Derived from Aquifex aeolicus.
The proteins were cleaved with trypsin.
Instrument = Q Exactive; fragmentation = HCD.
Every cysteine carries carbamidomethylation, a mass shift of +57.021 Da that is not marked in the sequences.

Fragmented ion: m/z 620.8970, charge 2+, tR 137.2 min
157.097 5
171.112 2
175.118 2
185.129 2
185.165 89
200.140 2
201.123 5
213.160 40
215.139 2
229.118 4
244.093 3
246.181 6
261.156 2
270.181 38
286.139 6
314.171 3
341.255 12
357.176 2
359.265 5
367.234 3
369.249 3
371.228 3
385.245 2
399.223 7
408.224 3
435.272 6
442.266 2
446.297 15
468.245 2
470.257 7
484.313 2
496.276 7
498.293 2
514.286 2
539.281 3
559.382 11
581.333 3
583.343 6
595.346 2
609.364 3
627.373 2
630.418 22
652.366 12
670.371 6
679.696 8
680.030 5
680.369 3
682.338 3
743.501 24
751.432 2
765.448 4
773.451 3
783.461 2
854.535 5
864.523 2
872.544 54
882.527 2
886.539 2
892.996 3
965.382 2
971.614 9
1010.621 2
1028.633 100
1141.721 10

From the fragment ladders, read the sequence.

The precursor appears at m/z 620.8970 with charge 2+; its neutral mass is 1239.779 Da.

y ladder (C-terminus first), start = water + proton (19.018):
y2 246.181: +227.163 = a gap, perhaps K + V
y3 359.265: +113.084 = L/I
y4 446.297: +87.032 = S
y5 559.382: +113.085 = L/I
y6 630.418: +71.036 = A
y7 743.501: +113.083 = L/I
y8 872.544: +129.043 = E
y9 971.614: +99.070 = V
y10 1028.633: +57.019 = G
y11 1141.721: +113.088 = L/I
Last y -> MH+ (whole peptide): 99.07 = V

b ions read from the N-terminal end; the starting point is a proton (1.007):
b2 213.160: +212.153 = a gap, perhaps L/I + V
b3 270.181: +57.021 = G
b4 369.249: +99.068 = V
b5 498.293: +129.044 = E
b? 882.527: +384.234 = a stretch of undetermined residues
MH+ minus water minus the last b ion: 340.25 = a stretch of undetermined residues

Sequence with mass gaps: VLGVELALSL<227.163>. Any L could be I.

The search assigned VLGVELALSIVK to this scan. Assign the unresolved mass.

VK weighs 227.163, for the gap of 227.163.
The whole peptide comes to 1239.780 Da, against 1239.779 measured.

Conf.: confident
Peak labels: 157.097 = internal GV, 171.112 = internal LG, 185.129 = internal LA, 185.165 = a2, 201.123 = internal LS, 213.160 = b2, 229.118 = internal VE, 246.181 = y2, 270.181 = b3, 286.139 = internal GVE, 314.171 = internal ELA, 341.255 = y3-H2O, 359.265 = y3, 369.249 = b4, 385.245 = internal LALS, 399.223 = internal LGVE, 446.297 = y4, 498.293 = b5, 559.382 = y5, 630.418 = y6, 743.501 = y7, 854.535 = y8-H2O, 864.523 = b9-H2O, 872.544 = y8, 882.527 = b9, 971.614 = y9, 1010.621 = y10-H2O, 1028.633 = y10, 1141.721 = y11